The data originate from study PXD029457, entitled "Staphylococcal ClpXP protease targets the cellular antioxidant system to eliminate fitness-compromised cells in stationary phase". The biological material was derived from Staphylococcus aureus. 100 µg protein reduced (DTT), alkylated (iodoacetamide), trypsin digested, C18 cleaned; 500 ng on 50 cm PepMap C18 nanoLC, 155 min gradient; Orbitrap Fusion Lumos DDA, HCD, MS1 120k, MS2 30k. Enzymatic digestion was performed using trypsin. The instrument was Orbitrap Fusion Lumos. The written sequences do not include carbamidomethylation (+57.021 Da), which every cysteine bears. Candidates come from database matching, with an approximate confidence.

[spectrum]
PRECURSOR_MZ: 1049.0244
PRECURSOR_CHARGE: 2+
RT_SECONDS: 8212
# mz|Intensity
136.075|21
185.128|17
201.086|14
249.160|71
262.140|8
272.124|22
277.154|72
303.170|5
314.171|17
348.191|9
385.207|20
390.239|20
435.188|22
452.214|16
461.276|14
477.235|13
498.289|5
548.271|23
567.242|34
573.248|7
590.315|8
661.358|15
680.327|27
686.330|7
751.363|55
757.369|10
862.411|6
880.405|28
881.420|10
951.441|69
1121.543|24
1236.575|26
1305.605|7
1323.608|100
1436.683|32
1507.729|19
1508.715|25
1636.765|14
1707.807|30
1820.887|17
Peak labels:
y2 +DK 262.140
y3 +W[Trp->Kynurenin] 452.214
y4 +D 567.242
y5 +L 680.327
y6 +A 751.363
y7 +E 880.405
y8 +A 951.441
y10 +AV 1121.543
y11 +D 1236.575
y12 +S 1323.608
y13 +L 1436.683
y14 +A 1507.729
y15 +E 1636.765
y16 +A 1707.807
y17 +I 1820.887
b2 +YI 277.154
b3 +I 390.239
b4 +A 461.276
b5 +E 590.315
b6 +A 661.358
y3-NH3 435.188
y12-H2O 1305.605
a2 249.160
int. IA 185.128
int. AE 201.086
int. AEA 272.124
int. IAE 314.171
int. IAEA 385.207
Imm-Y 136.075
Putative peptide: YIIAEALSDAVAEALDW[Trp->Kynurenin]DK
P(correct): 0.90
Competing matches: n/a
Mods: oxidation to kynurenine on W17
Elemental formula: C94H145N21O33
Monoisotopic mass: 2096.0314 Da
Precursor mass error: +1.4 ppm
Bond coverage: 15 of 18
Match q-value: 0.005
Observed mass: 2096.034 Da
Order taken from the database: Y1-I2, A10-V11, D18-K19